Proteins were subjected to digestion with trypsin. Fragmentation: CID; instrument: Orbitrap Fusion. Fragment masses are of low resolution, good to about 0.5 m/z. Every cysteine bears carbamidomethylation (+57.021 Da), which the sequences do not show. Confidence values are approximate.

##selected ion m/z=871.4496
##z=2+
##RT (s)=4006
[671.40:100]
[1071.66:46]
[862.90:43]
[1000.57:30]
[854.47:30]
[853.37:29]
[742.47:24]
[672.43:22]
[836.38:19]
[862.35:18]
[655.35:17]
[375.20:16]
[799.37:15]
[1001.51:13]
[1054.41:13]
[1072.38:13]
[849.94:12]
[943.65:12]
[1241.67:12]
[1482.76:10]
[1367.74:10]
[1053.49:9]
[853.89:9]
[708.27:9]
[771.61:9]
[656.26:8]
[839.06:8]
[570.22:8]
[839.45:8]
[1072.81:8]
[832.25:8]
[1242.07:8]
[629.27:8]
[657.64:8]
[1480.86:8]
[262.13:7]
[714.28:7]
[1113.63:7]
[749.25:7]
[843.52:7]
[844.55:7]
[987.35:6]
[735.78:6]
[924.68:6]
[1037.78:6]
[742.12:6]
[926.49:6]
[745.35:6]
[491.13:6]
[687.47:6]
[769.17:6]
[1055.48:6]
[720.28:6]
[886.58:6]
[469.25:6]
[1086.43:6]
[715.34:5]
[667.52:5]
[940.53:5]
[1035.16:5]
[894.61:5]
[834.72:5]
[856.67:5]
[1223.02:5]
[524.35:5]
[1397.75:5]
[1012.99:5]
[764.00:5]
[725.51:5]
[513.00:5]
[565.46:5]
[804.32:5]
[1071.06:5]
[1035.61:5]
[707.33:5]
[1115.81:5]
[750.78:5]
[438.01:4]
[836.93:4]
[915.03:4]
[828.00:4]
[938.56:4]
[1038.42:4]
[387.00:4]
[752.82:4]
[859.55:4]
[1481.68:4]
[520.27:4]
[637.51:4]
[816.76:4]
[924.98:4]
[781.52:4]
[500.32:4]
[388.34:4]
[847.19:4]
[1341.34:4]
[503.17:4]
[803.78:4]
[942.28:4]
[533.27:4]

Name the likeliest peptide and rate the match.
1. MQLQQLNSQPAQISR (prob. 99%)

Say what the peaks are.
262.13 y2
375.20 y3
629.27 b5
671.40 y6
672.43 y6 M+1
725.51 b6-NH3
742.47 b6
781.52 y7-H2O
799.37 y7
839.45 b7-NH3
862.90 precursor-H2O²⁺
886.58 y8
926.49 b8-NH3
943.65 b8
1000.57 y9
1001.51 y9 M+1
1053.49 b9-H2O
1054.41 b9-NH3
1055.48 b9-NH3 M+1
1071.66 b9
1113.63 y10
1241.67 y11
1367.74 b12
1480.86 b13
1481.68 b13 M+1
1482.76 y13

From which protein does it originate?
PAS domain-containing protein (AB1Y20_011889, A0AB34IJP2), residues 342 to 356.

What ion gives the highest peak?
The ion at m/z 671.40 is y6, corresponding to the last 6 residues (PAQISR), charge 1+.

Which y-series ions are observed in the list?
y2, y3, y6, y7, y8, y9, y10, y11 and y13.

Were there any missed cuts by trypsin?
Zero.